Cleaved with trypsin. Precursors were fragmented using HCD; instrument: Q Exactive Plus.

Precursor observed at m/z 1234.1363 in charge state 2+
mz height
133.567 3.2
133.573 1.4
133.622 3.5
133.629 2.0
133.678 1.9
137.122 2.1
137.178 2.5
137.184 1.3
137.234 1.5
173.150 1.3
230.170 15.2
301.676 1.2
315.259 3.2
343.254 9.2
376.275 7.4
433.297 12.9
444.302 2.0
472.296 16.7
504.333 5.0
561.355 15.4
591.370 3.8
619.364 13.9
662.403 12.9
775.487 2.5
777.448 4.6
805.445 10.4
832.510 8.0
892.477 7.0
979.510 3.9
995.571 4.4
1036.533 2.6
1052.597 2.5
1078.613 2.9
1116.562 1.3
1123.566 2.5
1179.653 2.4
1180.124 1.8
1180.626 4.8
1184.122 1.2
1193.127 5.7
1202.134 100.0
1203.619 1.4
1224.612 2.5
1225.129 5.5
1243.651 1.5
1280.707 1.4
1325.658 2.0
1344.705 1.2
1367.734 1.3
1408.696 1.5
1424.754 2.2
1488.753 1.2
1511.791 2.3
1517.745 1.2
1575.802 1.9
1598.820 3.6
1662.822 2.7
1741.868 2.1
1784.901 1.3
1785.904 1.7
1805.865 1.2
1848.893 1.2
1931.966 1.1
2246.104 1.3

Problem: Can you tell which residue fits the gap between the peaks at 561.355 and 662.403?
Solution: gap=101.048; residue=threonine (T); residue mass=101.048

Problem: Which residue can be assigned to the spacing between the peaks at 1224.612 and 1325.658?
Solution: The spacing of 101.046 matches threonine (T), whose residue mass is 101.048.

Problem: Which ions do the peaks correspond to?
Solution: y1 376.275 | y2 433.297 | y3 504.333 | y4 561.355 | y5 662.403 | y6 775.487 | y7 832.510 | y8 995.571 | y10 1243.651 | y11 1344.705 | y13 1488.753 | y14 1575.802 | y15 1662.822 | y16 1848.893 | b1 343.254 | b2 472.296 | b3 619.364 | b4 805.445 | b5 892.477 | b6 979.510 | b7 1036.533 | b8 1123.566 | b9 1224.612 | b10 1325.658 | b14 1805.865 | y9-CH4SO 1078.613 | y10-CH4SO 1179.653 | y11-CH4SO 1280.707 | y12-CH4SO 1367.734 | y13-CH4SO 1424.754 | y14-CH4SO 1511.791 | y15-CH4SO 1598.820 | y16-CH4SO 1784.901 | y17-CH4SO 1931.966 | b11-CH4SO 1408.696 | b14-CH4SO 1741.868 | a1 315.259 | a2 444.302 | a3 591.370 | a4 777.448 | prec-CH4SO(2+) 1202.134 | prec-H2O(2+) 1225.129 | tag ion 230.170 | y16-CH4SO isotope 1785.904

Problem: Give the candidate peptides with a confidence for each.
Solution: (+229.16)-LEFWSSGSTTM(+15.99)YGLTGAGK(+229.16) - 0.99

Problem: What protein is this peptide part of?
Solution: Dissimilatory sulfite reductase-asociated protein DsvD (DQK91_03405, A0A6P1ZJF5), residues 51 to 69.

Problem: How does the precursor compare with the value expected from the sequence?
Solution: Theoretical m/z 1234.1326; mass error +3.0 ppm.